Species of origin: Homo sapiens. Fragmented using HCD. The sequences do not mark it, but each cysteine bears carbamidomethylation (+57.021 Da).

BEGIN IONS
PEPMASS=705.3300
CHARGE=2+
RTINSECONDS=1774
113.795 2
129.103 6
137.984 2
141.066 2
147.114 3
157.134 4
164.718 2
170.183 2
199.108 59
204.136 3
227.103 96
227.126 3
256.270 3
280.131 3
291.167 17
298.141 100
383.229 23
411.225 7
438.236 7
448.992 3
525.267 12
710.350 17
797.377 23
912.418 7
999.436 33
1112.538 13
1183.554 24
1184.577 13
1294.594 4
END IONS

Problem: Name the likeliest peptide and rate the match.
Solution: PEAISDSGQSFSGK - 0.99

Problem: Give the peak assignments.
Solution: {"y1-H2O": 129.103, "y1": 147.114, "a2": 199.108, "y2": 204.136, "b2": 227.103, "b3-H2O": 280.131, "y3": 291.167, "b3": 298.141, "a4": 383.229, "b4": 411.225, "y4": 438.236, "y5": 525.267, "y7": 710.350, "y8": 797.377, "y9": 912.418, "y10": 999.436, "y11": 1112.538, "y12": 1183.554, "y13-H2O": 1294.594}

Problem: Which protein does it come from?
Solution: Calcium/calmodulin-dependent protein kinase kinase 1 (CAMKK1, Q8N5S9), residues 319 to 332.